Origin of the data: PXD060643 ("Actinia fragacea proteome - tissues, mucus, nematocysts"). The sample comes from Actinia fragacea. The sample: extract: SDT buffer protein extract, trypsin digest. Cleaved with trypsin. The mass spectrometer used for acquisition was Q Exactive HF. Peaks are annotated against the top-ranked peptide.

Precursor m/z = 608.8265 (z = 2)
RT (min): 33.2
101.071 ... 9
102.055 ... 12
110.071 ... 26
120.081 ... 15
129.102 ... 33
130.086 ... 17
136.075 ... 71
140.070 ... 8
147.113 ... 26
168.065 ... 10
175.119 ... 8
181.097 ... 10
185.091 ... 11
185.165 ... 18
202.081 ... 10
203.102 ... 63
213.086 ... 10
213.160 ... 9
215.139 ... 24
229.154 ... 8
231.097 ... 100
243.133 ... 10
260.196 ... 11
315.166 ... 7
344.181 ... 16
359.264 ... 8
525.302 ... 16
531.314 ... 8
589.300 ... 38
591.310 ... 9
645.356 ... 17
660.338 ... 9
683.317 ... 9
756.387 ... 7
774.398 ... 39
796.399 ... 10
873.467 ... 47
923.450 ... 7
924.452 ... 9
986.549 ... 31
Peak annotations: y1 +K = 147.113, y2 +I = 260.196, y3 +V = 359.264, y5 +GD = 531.314, y6 +N = 645.356, y7 +E = 774.398, y8 +V = 873.467, y9 +I = 986.549, b2 +TE = 231.097, b3 +I = 344.181, y1-H2O = 129.102, y1-NH3 = 130.086, y7-H2O = 756.387, b2-H2O = 213.086, a2 = 203.102, internal IV-CO = 185.165, internal IV = 213.160, internal EI-CO = 215.139, internal EI = 243.133, imm. E = 102.055
Ranked matches: {"TEIVENGDVIK": 0.99}
PTMs: none; Calculated mass: 1215.6347 Da; Share of listed intensity explained: 63%; Protein: Microtubule-associated protein 1B-like (LOC116297751, A0A6P8IAZ9); Precursor neutral mass: 1215.638 Da; Residues whose order the peaks leave open: T1-E2, G7-D8